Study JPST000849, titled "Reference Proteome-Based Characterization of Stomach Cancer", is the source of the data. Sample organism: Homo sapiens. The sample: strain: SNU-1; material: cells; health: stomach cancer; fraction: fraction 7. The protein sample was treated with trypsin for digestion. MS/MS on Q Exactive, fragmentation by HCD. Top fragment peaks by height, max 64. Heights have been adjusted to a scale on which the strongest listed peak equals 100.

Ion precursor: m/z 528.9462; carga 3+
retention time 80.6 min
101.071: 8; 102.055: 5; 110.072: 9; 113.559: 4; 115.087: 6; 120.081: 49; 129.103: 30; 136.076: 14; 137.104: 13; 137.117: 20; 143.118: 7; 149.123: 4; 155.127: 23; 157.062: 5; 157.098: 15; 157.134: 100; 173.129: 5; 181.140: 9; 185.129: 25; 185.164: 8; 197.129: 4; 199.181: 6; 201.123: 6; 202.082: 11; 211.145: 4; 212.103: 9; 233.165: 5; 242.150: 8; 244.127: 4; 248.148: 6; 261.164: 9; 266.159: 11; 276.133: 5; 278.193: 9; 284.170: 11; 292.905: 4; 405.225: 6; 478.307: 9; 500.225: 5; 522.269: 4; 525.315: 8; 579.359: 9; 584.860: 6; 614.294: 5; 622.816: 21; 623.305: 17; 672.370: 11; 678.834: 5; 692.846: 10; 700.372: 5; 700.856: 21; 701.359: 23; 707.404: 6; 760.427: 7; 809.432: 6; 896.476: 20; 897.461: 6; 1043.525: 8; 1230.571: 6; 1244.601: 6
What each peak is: 155.127: y1 +K[Label:13C(6)15N(2)], 284.170: y2 +E, 525.315: y4 +QI, 672.370: y5 +F, 809.432: y6 +H, 405.225: y6++, 896.476: y7 +S, 1043.525: y8 +F, 522.269: y8++, 1244.601: y10 +SN, 622.816: y10++, 700.856: y12++ +GV, 185.129: b2 +AL, 242.150: b3 +G, 137.117: y1-H2O, 266.159: y2-H2O, 614.294: y10-NH3++, 157.134: a2, 129.103: int. GV-CO, 157.098: int. GV, 202.082: int. SN, 244.127: int. GVS, 276.133: int. FQ, 500.225: int. SHFQ, 101.071: immonium Q, 102.055: immonium E, 110.072: immonium H, 120.081: immonium F, 701.359: y12++ isotope
Assignment: ALGVSNFSHFQIEK[Label:13C(6)15N(2)]
Confidence: very high, 99%
PTMs: a heavy SILAC label on K14 | Calculated mass: 1583.8187 Da | Mass error: -1.2 ppm | Explained intensity: 68% | Cleavages seen: 10 of 13 | Organism: Homo sapiens | Stretches of unproven order: A1-L2, S5-N6, Q11-I12